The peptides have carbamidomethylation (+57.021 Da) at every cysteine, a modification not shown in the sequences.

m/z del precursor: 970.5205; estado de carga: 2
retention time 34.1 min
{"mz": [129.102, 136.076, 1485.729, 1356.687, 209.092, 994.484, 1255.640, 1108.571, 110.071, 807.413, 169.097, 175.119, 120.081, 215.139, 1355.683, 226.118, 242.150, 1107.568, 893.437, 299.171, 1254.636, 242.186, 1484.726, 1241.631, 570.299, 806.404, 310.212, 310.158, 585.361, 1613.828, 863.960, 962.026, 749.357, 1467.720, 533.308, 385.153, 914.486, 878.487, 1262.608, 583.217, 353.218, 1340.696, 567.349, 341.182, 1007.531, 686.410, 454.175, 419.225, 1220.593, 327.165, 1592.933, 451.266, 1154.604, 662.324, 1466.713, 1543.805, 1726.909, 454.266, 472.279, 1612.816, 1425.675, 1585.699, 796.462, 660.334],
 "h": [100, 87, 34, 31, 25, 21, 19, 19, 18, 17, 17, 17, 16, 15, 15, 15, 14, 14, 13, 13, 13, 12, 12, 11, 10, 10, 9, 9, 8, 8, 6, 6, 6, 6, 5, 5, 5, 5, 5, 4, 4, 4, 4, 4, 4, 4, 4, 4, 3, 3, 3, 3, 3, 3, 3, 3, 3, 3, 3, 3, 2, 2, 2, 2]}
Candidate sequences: {"ITLKETFLTSPEELYR": "secure"}
Calculated monoisotopic mass: 1939.0302 Da
Bond coverage: 11 of 15
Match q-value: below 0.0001
Species: Homo sapiens
Measured neutral mass: 1939.026 Da
Residues the ladder does not order: I1-T2, P11-E13, L14-Y15
Peak annotations:
F immonium	120.081
Y immonium	136.076
y1	175.119
b2	215.139
b3-H2O	310.212
y3	451.266
TLKE internal	472.279
b5-H2O	567.349
b5	585.361
b6	686.410
y6	806.404
y7	893.437
y8	994.484
y9	1107.568
y9 isotope	1108.571
y10	1254.636
y10 isotope	1255.640
y11	1355.683
y12-H2O	1466.713
y12	1484.726
y13	1612.816

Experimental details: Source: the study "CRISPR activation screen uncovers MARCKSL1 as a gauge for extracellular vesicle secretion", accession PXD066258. The sample is from Homo sapiens. Enzyme used for proteolysis: trypsin. Fragmented using HCD.